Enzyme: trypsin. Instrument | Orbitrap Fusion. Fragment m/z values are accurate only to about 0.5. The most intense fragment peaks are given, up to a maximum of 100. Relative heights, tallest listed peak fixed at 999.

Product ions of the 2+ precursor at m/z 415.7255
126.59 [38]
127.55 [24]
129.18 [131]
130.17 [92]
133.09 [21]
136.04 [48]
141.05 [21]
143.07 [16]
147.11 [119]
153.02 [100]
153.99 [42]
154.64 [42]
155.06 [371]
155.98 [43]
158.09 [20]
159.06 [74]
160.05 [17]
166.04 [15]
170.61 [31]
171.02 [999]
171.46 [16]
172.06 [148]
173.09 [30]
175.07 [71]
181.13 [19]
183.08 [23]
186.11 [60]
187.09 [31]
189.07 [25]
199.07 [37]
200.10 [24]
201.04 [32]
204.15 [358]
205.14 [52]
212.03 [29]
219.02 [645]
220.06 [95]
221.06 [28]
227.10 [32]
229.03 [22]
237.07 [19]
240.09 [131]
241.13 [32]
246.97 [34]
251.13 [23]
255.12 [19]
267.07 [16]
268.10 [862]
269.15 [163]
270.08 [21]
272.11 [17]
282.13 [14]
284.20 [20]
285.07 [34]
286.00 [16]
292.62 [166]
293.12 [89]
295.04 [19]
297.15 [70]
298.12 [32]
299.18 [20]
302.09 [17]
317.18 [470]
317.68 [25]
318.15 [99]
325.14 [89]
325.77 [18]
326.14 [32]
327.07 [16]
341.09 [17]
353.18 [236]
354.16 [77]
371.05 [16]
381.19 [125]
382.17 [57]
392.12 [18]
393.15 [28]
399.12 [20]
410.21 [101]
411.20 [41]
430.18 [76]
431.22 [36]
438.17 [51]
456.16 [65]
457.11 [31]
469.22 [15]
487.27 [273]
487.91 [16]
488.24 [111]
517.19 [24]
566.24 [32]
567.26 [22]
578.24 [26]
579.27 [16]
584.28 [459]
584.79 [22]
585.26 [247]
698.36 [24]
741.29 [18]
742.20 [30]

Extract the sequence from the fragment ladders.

The precursor, m/z 415.7255 with charge state 2+, has neutral mass 829.436 Da.

y series, C-terminal residue first, counted from water plus a proton (19.018):
y1 147.11: +128.09 = K/Q
y2 204.15: +57.04 = G
y3 317.18: +113.03 = L/I
y4 430.18: +113.00 = L/I
y5 487.27: +57.09 = G
y6 584.28: +97.01 = P
Gap from the last y ion to MH+: 246.16 = a gap that could be D + M, or F + V, or M(+15.99) + V

These steps get as far as (246.16 Da)PGLLG(K/Q), leaving the gaps open. Mass does not tell L from I, so L stands for either.

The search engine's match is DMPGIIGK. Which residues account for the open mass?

Gap 246.16 -> DM (246.067)
Whole peptide: calculated 829.437 Da, measured 829.436.

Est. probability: 0.99
Marked peaks: a2 219.02; y3 317.18; y6 584.28; y2 204.15; y5 487.27; y6++ 292.62; y1 147.11; y4 430.18; y2-H2O 186.11; b2 246.97; y7-NH3 698.36; b2-H2O 229.03